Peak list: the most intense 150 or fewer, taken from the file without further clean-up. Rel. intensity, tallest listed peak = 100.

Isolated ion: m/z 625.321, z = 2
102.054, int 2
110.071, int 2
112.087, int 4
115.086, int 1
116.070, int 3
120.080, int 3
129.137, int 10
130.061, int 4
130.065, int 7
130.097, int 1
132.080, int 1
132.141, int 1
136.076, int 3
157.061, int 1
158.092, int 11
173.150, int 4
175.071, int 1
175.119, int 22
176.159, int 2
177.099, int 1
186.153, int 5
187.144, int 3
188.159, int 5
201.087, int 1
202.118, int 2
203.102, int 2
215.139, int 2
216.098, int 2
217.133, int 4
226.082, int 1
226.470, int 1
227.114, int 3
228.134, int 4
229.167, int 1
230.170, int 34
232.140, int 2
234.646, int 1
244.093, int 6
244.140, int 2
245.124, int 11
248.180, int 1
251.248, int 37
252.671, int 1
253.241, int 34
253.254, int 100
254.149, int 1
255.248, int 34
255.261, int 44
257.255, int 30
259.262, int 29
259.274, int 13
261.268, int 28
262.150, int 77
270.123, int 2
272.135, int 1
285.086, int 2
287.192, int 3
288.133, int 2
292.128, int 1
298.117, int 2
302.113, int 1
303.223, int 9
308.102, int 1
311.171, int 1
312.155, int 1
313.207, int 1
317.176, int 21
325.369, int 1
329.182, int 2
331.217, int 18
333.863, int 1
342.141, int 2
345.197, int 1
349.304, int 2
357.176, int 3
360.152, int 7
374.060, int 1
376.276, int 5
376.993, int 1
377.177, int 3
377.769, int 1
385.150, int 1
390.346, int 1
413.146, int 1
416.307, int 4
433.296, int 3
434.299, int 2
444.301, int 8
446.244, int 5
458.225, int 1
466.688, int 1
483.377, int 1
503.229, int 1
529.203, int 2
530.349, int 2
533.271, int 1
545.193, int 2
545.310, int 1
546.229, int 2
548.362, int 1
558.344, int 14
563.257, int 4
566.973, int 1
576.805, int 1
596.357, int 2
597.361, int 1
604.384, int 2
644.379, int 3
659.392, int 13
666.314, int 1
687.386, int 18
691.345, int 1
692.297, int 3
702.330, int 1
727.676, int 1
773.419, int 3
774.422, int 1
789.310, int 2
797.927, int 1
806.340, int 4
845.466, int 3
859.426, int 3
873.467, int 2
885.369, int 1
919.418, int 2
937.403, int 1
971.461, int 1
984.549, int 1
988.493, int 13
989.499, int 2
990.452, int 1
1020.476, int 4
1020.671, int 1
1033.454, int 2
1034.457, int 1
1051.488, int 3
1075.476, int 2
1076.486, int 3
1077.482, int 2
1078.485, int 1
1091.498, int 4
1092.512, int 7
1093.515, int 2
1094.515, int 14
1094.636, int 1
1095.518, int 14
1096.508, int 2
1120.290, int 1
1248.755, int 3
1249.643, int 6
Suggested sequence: [TMT6plex]-TLNEWDSR
Confidence: almost certain, 99%
Could also be: n/a
Mods: a TMT 6/10/11-plex tag on the N-terminus | Explained intensity: 34% | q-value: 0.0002 | Protein: Eukaryotic translation initiation factor 3 subunit D (MGAL_10B036759, A0A8B6EC57) | Protein's organism: Mytilus galloprovincialis
Assignments: 102.05 [immonium E], 112.09 [immonium R-NH3], 129.14 [reporter ion], 158.09 [y(1)-NH3], 175.12 [y(1)], 230.17 [whole tag], 244.14 [y(2)-H2O], 245.12 [y(2)-NH3], 262.15 [y(2)], 303.22 [a(1)], 331.22 [b(1)], 357.18 [int(LNE)], 360.15 [y(3)-NH3], 377.18 [y(3)], 416.31 [a(2)], 444.30 [b(2)], 530.35 [a(3)], 546.23 [y(4)-NH3], 558.34 [b(3)], 563.26 [y(4)], 659.39 [a(4)], 687.39 [b(4)], 692.30 [y(5)], 789.31 [y(6)-NH3], 806.34 [y(6)], 845.47 [a(5)], 873.47 [b(5)], 919.42 [y(7)], 971.46 [b(6)-NH3], 988.49 [b(6)], 989.50 [b(6) M+1], 1249.64 [parent]

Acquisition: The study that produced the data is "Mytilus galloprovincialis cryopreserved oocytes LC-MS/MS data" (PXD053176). Organism: Mytilus galloprovincialis. The sample: material: oocytes; multiplexed conditions: seawater control, DMSO 1.5 M, ethylene glycol 1.5 M, each cryoprotectant with flash freezing or monitored slow freezing; fraction: 3. Proteolysis: trypsin. Mass spectrometer used: LTQ Orbitrap Elite.